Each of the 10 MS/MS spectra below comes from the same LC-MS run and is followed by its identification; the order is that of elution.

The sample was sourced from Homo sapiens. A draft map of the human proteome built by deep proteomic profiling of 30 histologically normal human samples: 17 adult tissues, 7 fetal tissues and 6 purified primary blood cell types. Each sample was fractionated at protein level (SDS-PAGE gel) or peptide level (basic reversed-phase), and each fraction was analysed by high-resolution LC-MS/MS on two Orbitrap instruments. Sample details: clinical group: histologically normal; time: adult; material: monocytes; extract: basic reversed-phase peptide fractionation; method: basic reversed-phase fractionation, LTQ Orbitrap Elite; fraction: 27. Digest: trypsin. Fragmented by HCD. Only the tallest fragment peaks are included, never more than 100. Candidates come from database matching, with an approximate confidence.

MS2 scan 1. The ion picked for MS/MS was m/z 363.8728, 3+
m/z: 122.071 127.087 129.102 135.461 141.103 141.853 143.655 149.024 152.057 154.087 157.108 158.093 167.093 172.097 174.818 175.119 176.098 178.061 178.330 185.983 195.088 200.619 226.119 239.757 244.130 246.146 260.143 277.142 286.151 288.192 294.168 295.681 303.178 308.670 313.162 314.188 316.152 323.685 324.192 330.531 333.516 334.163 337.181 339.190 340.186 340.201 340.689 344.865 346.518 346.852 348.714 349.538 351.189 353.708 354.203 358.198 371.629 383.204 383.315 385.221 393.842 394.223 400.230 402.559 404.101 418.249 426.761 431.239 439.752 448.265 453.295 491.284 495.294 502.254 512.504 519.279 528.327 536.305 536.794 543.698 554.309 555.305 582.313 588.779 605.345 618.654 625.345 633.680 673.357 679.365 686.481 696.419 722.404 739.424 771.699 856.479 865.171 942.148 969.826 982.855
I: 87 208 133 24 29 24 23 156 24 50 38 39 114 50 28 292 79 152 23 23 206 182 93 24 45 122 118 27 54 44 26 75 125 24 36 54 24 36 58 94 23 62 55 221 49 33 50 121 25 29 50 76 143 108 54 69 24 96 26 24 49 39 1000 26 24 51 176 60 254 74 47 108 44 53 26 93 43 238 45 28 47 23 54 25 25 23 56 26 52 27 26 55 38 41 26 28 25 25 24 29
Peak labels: y1 +R at 175.119, y2 +Q at 303.178, y3 +P at 400.230, y3++ at 200.619, y6 +PAK(carb) at 739.424, y7++ +R at 448.265, y8+++ +H at 344.865, b2 +GH at 195.088, b3 +R at 351.189, b3++ at 176.098, b5 +PA at 519.279, b5++ at 260.143, b7++ +K(carb)P at 394.223, y1-H2O at 157.108, y1-NH3 at 158.093, y2-NH3 at 286.151, y3-NH3 at 383.204, y4-NH3 at 554.309, y5-NH3 at 625.345, y7-NH3++ at 439.752, b3-NH3 at 334.163, b5-NH3 at 502.254, b6-NH3 at 673.357, b6-NH3++ at 337.181, a2 at 167.093, a5 at 491.284, prec-NH3+++ at 358.198, PQ internal at 226.119, HR internal at 294.168, PAK(carb) internal at 340.201
Assignment: GHRPAK(carb)PQR
ID confidence: 98%
Other contenders: none
Calculated mass: 1088.5952 Da
Precursor neutral mass: 1088.597 Da

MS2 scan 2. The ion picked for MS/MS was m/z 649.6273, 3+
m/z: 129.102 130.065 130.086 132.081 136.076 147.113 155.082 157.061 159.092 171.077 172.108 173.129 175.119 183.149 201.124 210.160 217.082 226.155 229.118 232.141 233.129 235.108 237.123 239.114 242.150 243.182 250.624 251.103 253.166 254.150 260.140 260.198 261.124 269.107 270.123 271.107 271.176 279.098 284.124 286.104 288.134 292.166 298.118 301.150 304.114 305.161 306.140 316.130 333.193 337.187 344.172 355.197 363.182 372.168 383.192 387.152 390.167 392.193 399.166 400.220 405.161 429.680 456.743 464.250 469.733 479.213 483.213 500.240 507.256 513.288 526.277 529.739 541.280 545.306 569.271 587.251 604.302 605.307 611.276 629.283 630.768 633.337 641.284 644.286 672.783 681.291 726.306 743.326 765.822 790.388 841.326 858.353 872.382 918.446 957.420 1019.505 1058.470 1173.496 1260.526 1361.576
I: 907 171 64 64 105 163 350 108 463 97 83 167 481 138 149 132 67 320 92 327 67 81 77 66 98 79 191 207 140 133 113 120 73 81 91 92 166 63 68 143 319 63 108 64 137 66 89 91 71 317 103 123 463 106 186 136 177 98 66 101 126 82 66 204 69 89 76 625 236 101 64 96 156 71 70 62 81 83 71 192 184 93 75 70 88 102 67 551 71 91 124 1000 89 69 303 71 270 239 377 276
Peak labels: y1 +R at 175.119, y2 +G at 232.141, y3 +M at 363.182, y4 +H at 500.240, y4++ at 250.624, y5 +E at 629.283, y6 +N at 743.326, y6++ at 372.168, y7 +D at 858.353, y7++ at 429.680, y8 +V at 957.420, y8++ at 479.213, y9 +T at 1058.470, y9++ at 529.739, y10 +D at 1173.496, y10++ at 587.251, y11 +S at 1260.526, y11++ at 630.768, y12 +T at 1361.576, y12++ at 681.291, b1 +(carb)-K at 172.108, b2 +V at 271.176, b3 +E at 400.220, y4-NH3 at 483.213, y5-H2O at 611.276, y5-H2O++ at 306.140, y6-NH3 at 726.306, y7-NH3 at 841.326, y12-NH3++ at 672.783, y13-NH3++ at 765.822, b2-H2O at 253.166, b2-NH3 at 254.150, b3-NH3 at 383.192, b4-NH3 at 569.271, b7-NH3 at 872.382, a2 at 243.182, TV-CO internal at 173.129, TV internal at 201.124, DT internal at 217.082, VE internal at 229.118, WT-CO internal at 260.140, HM internal at 269.107, WT-H2O internal at 270.123, TSD-H2O internal at 286.104, WT internal at 288.134, EW-H2O internal at 298.118, TSD internal at 304.114, EW internal at 316.130, TSDT internal at 405.161, immonium W at 159.092
Assignment: (carb)-KVEWTSDTVDNEHMGR
ID confidence: 99%
Other contenders: none
Calculated mass: 1945.8588 Da
Precursor neutral mass: 1945.860 Da

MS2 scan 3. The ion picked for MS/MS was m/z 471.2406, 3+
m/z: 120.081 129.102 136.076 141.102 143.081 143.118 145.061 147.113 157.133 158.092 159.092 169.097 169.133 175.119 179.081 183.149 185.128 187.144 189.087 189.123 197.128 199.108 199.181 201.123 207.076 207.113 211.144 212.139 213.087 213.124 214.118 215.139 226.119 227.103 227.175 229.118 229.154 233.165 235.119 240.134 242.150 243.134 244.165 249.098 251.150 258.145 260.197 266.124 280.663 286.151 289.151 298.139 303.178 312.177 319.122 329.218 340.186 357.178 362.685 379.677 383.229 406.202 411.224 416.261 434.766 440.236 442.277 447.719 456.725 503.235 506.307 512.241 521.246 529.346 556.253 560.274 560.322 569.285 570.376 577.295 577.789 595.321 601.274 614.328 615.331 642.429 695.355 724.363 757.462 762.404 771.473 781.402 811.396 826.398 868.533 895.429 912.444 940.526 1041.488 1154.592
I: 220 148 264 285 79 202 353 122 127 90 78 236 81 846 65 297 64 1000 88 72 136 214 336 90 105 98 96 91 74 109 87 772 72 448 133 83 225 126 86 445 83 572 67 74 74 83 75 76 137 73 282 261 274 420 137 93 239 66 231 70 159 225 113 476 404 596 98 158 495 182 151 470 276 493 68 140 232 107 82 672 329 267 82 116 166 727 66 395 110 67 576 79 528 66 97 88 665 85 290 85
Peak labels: y1 +R at 175.119, y2 +H at 312.177, y3 +Q at 440.236, y4 +H at 577.295, y4++ at 289.151, y5 +F at 724.363, y5++ at 362.685, y6 +S at 811.396, y6++ at 406.202, y7 +T at 912.444, y7++ at 456.725, y8 +E at 1041.488, y8++ at 521.246, y9++ +L at 577.789, b1 +(carb)-T at 145.061, b2 +I at 258.145, y1-NH3 at 158.092, y4-NH3 at 560.274, y7-H2O++ at 447.719, y8-H2O++ at 512.241, b2-H2O at 240.134, immonium F at 120.081
Assignment: (carb)-TILETSFHQHR
ID confidence: 99%
Other contenders: none
Calculated mass: 1410.7004 Da
Precursor neutral mass: 1410.700 Da

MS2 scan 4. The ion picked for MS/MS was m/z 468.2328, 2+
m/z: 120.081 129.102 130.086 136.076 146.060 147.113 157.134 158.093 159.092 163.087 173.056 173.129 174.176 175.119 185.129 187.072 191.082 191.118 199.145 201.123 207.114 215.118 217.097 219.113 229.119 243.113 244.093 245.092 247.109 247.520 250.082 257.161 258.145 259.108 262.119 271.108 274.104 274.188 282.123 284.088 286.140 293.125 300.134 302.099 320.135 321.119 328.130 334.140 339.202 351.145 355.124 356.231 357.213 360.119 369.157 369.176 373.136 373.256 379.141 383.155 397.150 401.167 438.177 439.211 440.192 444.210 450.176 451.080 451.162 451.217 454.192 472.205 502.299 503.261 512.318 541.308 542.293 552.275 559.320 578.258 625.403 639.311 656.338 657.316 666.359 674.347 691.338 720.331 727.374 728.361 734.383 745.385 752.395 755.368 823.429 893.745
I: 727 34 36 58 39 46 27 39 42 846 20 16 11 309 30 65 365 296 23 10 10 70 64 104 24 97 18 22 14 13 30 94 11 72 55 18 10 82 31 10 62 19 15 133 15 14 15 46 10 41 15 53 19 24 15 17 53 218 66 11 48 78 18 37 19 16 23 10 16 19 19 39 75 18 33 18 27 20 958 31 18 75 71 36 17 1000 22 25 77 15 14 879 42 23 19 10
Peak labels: y1 +R at 175.119, y2 +V at 274.188, y3 +V at 373.256, y4 +E at 502.299, y5 +G at 559.320, y6 +D at 674.347, y7 +A at 745.385, b1 +(carb)-F at 191.082, b2 +A at 262.119, y1-NH3 at 158.093, y2-NH3 at 257.161, y3-NH3 at 356.231, y5-H2O at 541.308, y5-NH3 at 542.293, y6-H2O at 656.338, y6-NH3 at 657.316, y7-H2O at 727.374, y7-NH3 at 728.361, a1 at 163.087, DG internal at 173.056, AD internal at 187.072, VV internal at 199.145, EV-CO internal at 201.123, EV internal at 229.119, ADG internal at 244.093, DGE-H2O internal at 284.088, GEV internal at 286.140, DGE internal at 302.099, ADGE internal at 373.136, DGEV internal at 401.167, immonium F at 120.081
Assignment: (carb)-FADGEVVR
ID confidence: 99%
Other contenders: none
Calculated mass: 934.4508 Da
Precursor neutral mass: 934.451 Da

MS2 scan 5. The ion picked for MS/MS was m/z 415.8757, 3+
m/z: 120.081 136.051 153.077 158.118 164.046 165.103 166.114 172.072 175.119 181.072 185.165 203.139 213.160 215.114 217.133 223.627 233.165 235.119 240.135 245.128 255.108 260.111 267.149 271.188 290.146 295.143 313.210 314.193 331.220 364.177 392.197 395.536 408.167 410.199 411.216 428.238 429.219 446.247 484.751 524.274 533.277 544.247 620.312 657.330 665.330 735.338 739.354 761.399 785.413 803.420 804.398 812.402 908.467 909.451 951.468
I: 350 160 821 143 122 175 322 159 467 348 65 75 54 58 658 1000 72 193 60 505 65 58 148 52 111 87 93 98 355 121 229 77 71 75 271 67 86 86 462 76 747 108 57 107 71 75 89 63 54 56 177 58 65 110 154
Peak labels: y1 +R at 175.119, y2 +R at 331.220, y2++ at 166.114, y3 +D at 446.247, y3++ at 223.627, y6++ +FLD at 411.216, y7++ +F at 484.751, y8++ +P at 533.277, b1 +(carb)-H at 181.072, y2-H2O at 313.210, y2-NH3 at 314.193, y3-H2O at 428.238, y3-NH3 at 429.219, y3-NH3++ at 215.114, y4-NH3 at 544.247, y5-NH3 at 657.330, y6-H2O at 803.420, y6-NH3 at 804.398, y7-NH3 at 951.468, y8-H2O++ at 524.274, b2-H2O at 260.111, a1 at 153.077, prec-NH3+++ at 410.199, PF-CO internal at 217.133, PF internal at 245.128, FF-CO internal at 267.149, FF internal at 295.143, PFF internal at 392.197, PFFLD internal at 620.312, PFFLDD internal at 735.338, immonium F at 120.081
Assignment: (carb)-HPFFLDDRR
ID confidence: 99%
Other contenders: none
Calculated mass: 1244.6051 Da
Precursor neutral mass: 1244.605 Da

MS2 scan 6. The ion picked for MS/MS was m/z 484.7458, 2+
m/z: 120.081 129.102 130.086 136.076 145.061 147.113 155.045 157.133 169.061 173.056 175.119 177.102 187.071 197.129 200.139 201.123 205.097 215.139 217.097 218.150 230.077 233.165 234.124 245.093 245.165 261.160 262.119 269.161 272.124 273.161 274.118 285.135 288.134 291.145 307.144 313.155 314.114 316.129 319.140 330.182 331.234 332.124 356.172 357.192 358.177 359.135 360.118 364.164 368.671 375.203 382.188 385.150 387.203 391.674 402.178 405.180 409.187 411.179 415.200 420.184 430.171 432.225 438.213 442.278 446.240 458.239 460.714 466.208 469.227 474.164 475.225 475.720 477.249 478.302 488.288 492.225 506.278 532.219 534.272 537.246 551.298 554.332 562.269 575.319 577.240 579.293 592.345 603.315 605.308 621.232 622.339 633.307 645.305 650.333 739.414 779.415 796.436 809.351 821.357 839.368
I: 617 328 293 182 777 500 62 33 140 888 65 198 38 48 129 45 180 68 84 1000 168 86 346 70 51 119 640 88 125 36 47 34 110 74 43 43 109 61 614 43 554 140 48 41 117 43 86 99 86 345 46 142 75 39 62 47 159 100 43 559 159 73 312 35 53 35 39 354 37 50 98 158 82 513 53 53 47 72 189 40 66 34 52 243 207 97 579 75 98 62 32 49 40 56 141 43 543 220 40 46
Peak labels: y1 +K at 147.113, y2 +A at 218.150, y3 +L at 331.234, y4 +F at 478.302, y5 +N at 592.345, y6 +F at 739.414, y7 +G at 796.436, b1 +(carb)-E at 173.056, b2 +G at 230.077, y1-H2O at 129.102, y1-NH3 at 130.086, y2-H2O at 200.139, y2-NH3 at 201.123, y5-NH3 at 575.319, y7-NH3 at 779.415, b3-H2O at 359.135, b4-NH3 at 474.164, b5-NH3 at 621.232, a1 at 145.061, GF-CO internal at 177.102, GF internal at 205.097, FL-CO internal at 233.165, FN-CO internal at 234.124, FL internal at 261.160, FN internal at 262.119, GFN internal at 319.140, NFL internal at 375.203, FNF internal at 409.187, NFLA internal at 446.240, GFNF internal at 466.208, immonium F at 120.081
Assignment: (carb)-EGFNFLAK
ID confidence: 99%
Other contenders: none
Calculated mass: 967.4763 Da
Precursor neutral mass: 967.477 Da

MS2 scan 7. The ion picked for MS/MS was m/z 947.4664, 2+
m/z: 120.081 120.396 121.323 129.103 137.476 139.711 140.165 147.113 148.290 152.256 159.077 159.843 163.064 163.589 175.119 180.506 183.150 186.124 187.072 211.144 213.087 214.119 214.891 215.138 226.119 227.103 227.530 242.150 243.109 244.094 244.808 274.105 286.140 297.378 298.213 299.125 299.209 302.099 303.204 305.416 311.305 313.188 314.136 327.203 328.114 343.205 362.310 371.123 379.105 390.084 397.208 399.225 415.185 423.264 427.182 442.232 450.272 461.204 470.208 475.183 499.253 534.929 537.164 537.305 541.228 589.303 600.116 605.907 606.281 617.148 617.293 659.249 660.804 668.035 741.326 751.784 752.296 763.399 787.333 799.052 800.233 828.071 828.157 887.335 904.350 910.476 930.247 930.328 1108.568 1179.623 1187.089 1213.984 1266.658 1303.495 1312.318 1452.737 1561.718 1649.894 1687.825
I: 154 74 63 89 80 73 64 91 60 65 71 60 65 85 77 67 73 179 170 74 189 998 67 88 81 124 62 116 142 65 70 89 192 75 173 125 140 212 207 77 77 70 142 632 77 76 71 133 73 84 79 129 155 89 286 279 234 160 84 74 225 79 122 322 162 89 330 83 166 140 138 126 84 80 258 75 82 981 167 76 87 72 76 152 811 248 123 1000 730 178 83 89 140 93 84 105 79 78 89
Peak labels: y1 +K at 147.113, y3 +GV at 303.204, y4 +F at 450.272, y5 +S at 537.305, y7 +PE at 763.399, y8 +F at 910.476, y10 +PT at 1108.568, b2 +(carb)-GI at 214.119, b3 +L at 327.203, b4 +D at 442.232, b5 +G at 499.253, y1-H2O at 129.103, a2 at 186.124, a3 at 299.209, GES internal at 274.105, LDG internal at 286.140, DGE internal at 302.099, PES internal at 314.136, ILDG internal at 399.225, LDGE internal at 415.185, FPES internal at 461.204, PESFGV internal at 617.293, immonium F at 120.081
Assignment: (carb)-GILDGESAPTFPESFGVK
ID confidence: 99%
Other contenders: none
Calculated mass: 1892.9156 Da
Precursor neutral mass: 1892.918 Da

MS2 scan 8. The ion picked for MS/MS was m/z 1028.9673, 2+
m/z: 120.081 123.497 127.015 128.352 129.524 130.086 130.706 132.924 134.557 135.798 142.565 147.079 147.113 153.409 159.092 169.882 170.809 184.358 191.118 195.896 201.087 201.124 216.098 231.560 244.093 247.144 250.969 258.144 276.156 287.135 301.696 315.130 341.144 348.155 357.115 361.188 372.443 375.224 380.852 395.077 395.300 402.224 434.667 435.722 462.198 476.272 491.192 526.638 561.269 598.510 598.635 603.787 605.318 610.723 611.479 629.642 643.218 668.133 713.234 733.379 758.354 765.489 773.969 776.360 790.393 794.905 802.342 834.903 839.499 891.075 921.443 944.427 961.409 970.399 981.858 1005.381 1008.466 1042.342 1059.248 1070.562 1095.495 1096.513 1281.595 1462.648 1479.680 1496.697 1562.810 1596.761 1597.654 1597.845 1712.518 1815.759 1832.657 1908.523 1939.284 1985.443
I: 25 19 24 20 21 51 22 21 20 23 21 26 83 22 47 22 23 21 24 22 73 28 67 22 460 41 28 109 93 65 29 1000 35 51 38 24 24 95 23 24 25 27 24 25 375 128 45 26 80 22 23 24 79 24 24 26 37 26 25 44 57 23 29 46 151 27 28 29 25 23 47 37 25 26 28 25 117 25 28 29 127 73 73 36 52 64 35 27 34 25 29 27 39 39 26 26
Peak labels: y1 +K at 147.113, y2 +E at 276.156, y3 +V at 375.224, y4 +T at 476.272, y5 +E at 605.318, y6 +Q at 733.379, y7 +G at 790.393, y8 +M at 921.443, y9 +S at 1008.466, y10 +S at 1095.495, y11 +W at 1281.595, b2 +(carb)-AE at 244.093, b3 +A at 315.130, b4 +F at 462.198, b5 +V at 561.269, b7 +NT at 776.360, y1-NH3 at 130.086, y2-H2O at 258.144, b7-H2O at 758.354, b8-H2O at 944.427, a2 at 216.098, a3 at 287.135, EA internal at 201.087, TV internal at 201.124, FV internal at 247.144, EAF internal at 348.155, FVN internal at 361.188, immonium F at 120.081, immonium W at 159.092
Assignment: (carb)-AEAFVNTWSSMGQETVEK
ID confidence: 99%
Other contenders: none
Calculated mass: 2055.9208 Da
Precursor neutral mass: 2055.920 Da

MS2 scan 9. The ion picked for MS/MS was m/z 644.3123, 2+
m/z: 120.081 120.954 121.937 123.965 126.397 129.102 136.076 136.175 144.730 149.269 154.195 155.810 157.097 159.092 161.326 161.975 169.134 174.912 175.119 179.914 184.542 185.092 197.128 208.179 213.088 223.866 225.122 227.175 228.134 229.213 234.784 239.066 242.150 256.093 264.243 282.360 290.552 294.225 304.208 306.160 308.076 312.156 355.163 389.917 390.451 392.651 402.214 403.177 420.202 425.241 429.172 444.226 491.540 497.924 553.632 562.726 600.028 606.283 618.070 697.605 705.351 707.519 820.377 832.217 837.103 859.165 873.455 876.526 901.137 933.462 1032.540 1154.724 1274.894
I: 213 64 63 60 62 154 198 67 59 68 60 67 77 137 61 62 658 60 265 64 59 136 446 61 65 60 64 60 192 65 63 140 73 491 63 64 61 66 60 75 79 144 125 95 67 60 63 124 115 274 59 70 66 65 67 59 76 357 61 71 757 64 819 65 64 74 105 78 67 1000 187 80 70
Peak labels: y1 +R at 175.119, y2 +M at 306.160, y3 +N at 420.202, y4 +W at 606.283, y5 +V at 705.351, y6 +D at 820.377, y7 +L at 933.462, y8 +V at 1032.540, b2 +(carb)-DP at 256.093, b3 +V at 355.163, y3-NH3 at 403.177, PV-CO internal at 169.134, PV internal at 197.128, PVLD internal at 425.241, immonium W at 159.092
Assignment: (carb)-DPVLDVWNMR
ID confidence: 99%
Other contenders: none
Calculated mass: 1286.6078 Da
Precursor neutral mass: 1286.610 Da

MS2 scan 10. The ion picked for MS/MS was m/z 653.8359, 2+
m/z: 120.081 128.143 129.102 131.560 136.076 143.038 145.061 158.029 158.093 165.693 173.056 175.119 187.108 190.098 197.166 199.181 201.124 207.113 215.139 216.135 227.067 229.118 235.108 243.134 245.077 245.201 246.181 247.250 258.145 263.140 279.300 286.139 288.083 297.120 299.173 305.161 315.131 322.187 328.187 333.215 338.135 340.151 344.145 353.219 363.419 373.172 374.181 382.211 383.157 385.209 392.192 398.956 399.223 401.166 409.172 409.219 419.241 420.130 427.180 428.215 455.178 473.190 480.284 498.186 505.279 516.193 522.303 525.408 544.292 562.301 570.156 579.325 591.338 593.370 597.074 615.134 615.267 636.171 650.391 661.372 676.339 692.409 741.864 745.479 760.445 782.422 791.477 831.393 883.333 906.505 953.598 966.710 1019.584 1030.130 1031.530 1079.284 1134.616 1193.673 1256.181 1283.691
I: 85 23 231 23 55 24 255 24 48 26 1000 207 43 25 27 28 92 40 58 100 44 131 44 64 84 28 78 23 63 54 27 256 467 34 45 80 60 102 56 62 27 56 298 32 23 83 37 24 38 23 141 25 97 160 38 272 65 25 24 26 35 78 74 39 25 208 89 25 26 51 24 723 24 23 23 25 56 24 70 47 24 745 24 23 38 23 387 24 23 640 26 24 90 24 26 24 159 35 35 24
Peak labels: y1 +R at 175.119, y2 +F at 322.187, y3 +S at 409.219, y4 +L at 522.303, y5 +G at 579.325, y6 +L at 692.409, y7 +V at 791.477, y8 +D at 906.505, y9 +L at 1019.584, y10 +D at 1134.616, b1 +(carb)-E at 173.056, b2 +D at 288.083, b3 +L at 401.166, b4 +D at 516.193, b5 +V at 615.267, y1-NH3 at 158.093, y2-NH3 at 305.161, y3-NH3 at 392.192, y4-NH3 at 505.279, y5-NH3 at 562.301, b3-H2O at 383.157, b4-H2O at 498.186, a1 at 145.061, a3 at 373.172, LS internal at 201.124, SF-CO internal at 207.113, DL internal at 229.118, SF internal at 235.108, GLS internal at 258.145, LDV internal at 328.187, DLD internal at 344.145, DVLG internal at 385.209, immonium F at 120.081
Assignment: (carb)-EDLDVLGLSFR
ID confidence: 99%
Other contenders: none
Calculated mass: 1305.6565 Da
Precursor neutral mass: 1305.657 Da